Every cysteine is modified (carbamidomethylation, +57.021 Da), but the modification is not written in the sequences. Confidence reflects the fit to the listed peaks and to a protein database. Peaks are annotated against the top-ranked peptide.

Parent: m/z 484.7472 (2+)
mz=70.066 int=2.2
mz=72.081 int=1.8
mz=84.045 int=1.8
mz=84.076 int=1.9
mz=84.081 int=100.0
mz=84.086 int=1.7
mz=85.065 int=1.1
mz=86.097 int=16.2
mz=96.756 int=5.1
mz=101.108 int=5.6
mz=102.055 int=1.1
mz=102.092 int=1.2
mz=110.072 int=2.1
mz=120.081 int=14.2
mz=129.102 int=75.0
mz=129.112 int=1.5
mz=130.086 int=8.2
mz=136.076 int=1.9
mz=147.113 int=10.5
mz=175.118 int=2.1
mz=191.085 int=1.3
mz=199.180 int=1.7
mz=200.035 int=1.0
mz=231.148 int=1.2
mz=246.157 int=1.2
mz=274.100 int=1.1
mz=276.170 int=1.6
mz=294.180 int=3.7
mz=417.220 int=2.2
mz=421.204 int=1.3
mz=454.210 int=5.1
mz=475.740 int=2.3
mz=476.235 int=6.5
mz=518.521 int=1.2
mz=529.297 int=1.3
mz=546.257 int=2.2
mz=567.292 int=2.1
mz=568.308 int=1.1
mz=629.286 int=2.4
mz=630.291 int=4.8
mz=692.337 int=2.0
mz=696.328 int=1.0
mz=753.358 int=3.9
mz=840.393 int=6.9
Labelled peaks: y1 +K 147.113, y2 +F 294.180, y3 +C 454.210, y4 +L 567.292, y5 +E 696.328, y6 +G 753.358, y7 +S 840.393, y1-H2O 129.102, y1-NH3 130.086, y2-H2O 276.170, a1 101.108, p-H2O++ 475.740, p-NH3++ 476.235, internal SGE 274.100, immonium E-H2O 84.045, immonium K-NH3 84.081, immonium L/I 86.097, immonium E 102.055, immonium F 120.081
Call: KSGELCFK [0.99]
Modified residues: only the fixed ones; Calculated mass: 967.4797 Da; Precursor error: +0.1 ppm; Measured neutral mass: 967.480 Da; Order not shown by the fragments: none

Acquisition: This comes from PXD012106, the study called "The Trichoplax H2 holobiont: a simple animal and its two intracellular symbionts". The sample comes from Trichoplax sp. H2. Recorded for this sample: material: whole animals. Digest: trypsin. The fragmentation method was HCD, and the measurements were made on Q Exactive.